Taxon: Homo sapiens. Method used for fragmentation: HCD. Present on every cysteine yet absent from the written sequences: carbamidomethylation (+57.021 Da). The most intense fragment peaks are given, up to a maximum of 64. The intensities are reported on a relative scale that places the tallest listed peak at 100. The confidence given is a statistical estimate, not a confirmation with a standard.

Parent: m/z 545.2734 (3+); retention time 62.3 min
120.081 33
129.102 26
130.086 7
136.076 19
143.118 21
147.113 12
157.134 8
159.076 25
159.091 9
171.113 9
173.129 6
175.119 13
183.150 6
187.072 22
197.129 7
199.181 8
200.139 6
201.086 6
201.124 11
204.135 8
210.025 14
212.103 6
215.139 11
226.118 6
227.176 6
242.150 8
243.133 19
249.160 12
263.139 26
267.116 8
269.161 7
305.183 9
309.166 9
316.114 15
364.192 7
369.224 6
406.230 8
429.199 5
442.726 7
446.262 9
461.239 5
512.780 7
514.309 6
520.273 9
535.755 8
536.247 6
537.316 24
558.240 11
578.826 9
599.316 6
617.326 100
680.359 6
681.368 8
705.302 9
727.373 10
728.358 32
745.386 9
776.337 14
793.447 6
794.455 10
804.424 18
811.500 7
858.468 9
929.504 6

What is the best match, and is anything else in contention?
DAELEFAIQPNTTGK
ID confidence: very high

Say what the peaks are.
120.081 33 F immonium
129.102 26 y1-H2O+
130.086 7 y1-NH3+
136.076 19 unknown
143.118 21 unknown
147.113 12 y1+
157.134 8 unknown
159.076 25 a2+
159.091 9 unknown
171.113 9 unknown
173.129 6 unknown
175.119 13 unknown
183.150 6 unknown
187.072 22 b2+
197.129 7 unknown
199.181 8 unknown
200.139 6 unknown
201.086 6 int. AE
201.124 11 unknown
204.135 8 y2+
210.025 14 unknown
212.103 6 int. PN
215.139 11 int. EL-CO
226.118 6 int. QP
227.176 6 unknown
242.150 8 int. IQ
243.133 19 int. EL
249.160 12 unknown
263.139 26 unknown
267.116 8 unknown
269.161 7 unknown
305.183 9 y3+
309.166 9 y6++
316.114 15 b3+
364.192 7 y7-H2O++
369.224 6 unknown
406.230 8 y4+
429.199 5 b4+
442.726 7 unknown
446.262 9 unknown
461.239 5 int. LEFA
512.780 7 unknown
514.309 6 unknown
520.273 9 y5+
535.755 8 unknown
536.247 6 unknown
537.316 24 unknown
558.240 11 b5+
578.826 9 unknown
599.316 6 y6-H2O+
617.326 100 y6+
680.359 6 unknown
681.368 8 unknown
705.302 9 unknown
727.373 10 y7-H2O+
728.358 32 y7-NH3+
745.386 9 y7+
776.337 14 unknown
793.447 6 unknown
794.455 10 unknown
804.424 18 unknown
811.500 7 unknown
858.468 9 y8+
929.504 6 y9+